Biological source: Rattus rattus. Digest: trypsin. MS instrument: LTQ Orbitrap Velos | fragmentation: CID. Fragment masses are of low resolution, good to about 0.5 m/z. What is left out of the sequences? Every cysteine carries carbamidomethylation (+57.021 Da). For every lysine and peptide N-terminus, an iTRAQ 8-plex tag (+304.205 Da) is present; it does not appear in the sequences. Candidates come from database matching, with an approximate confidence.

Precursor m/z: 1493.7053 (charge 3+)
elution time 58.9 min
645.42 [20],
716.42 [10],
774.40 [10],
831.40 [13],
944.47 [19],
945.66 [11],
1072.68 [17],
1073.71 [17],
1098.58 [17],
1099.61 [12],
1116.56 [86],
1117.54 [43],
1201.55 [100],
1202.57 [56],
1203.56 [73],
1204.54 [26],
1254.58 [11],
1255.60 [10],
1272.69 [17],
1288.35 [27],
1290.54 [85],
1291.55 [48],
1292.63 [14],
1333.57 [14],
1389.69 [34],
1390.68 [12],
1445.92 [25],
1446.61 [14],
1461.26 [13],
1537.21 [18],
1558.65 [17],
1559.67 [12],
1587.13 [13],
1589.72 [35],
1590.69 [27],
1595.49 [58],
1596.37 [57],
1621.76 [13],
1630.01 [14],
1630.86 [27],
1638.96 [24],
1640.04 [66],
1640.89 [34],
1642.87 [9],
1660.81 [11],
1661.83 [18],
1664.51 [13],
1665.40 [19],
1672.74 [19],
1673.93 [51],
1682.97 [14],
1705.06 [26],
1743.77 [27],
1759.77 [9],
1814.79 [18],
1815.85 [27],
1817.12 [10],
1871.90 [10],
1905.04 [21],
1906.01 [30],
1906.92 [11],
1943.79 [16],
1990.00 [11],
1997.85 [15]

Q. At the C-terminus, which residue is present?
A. Residue: arginine (R).

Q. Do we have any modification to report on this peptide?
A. Yes. The peptide carries the following: oxidation on M1 and oxidation on M9.

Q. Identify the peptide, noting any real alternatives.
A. M(ox)YTDIQEPM(ox)LNAAQEQFGGNPFASLVSSPSSAEGTQPSR
Est. probability: 99%
Close rivals: -

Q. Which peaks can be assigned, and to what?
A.
y6 645.42
b3 716.42
y7 774.40
b4 831.40
b5 944.47
b5 isotope 945.66
y11-H2O 1098.58
y11-H2O isotope 1099.61
y11 1116.56
y11 isotope 1117.54
b7 1201.55
b7 isotope 1202.57
y12 1203.56
b20²⁺ 1288.35
y13 1290.54
y13 isotope 1291.55
y26²⁺ 1333.57
y14 1389.69
y14 isotope 1390.68
b23²⁺ 1445.92
y29²⁺ 1461.26
b10 1558.65
b10 isotope 1559.67
y16 1589.72
y16 isotope 1590.69
b26²⁺ 1595.49
b27-H2O²⁺ 1630.01
b27²⁺ 1638.96
y32²⁺ 1640.04
y17-H2O 1642.87
y17 1660.81
b11 1672.74
b12 1743.77
b13 1814.79
y35-H2O²⁺ 1815.85
y19 1905.04
y19 isotope 1906.01

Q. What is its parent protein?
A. Ubiquilin-1 (Ubqln1, Q9JJP9, Rattus norvegicus), residues 266 to 304.

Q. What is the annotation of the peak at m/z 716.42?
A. That's b3 at m/z 716.42, in other words the first 3 residues (MYT), charge 1+.